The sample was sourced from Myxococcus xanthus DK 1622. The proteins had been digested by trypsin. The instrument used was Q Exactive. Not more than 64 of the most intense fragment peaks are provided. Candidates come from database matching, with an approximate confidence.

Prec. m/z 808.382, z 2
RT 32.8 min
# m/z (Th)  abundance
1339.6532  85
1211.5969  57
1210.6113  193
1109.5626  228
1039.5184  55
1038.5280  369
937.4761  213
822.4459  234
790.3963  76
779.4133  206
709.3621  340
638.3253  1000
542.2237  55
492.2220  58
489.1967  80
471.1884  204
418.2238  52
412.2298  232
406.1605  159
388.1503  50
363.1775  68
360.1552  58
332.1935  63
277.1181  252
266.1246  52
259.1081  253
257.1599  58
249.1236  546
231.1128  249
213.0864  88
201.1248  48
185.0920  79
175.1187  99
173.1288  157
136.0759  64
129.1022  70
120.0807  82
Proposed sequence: EFETATDLAPEHQK
Posterior probability: 99%
Mods: none | Source protein: TPR domain protein (MXAN_4627, Q1D3I0) | Position in protein: 108-121 | Species: Myxococcus xanthus | Precursor neutral mass: 1614.749 Da | Stretches of unproven order: E1-F2, P10-E11, H12-K14
Fragment assignments: y3 (412.2298) | y5 (638.3253) | y6 (709.3621) | y7 (822.4459) | y8 (937.4761) | y9 (1038.5280) | y10 (1109.5626) | y11 (1210.6113) | y12 (1339.6532) | b2 (277.1181) | b3 (406.1605) | y1-H2O (129.1022) | y2-H2O (257.1599) | b2-H2O (259.1081) | b3-H2O (388.1503) | b4-H2O (489.1967) | a2 (249.1236) | internal HQ (266.1246) | internal PEHQ (492.2220) | immonium F (120.0807)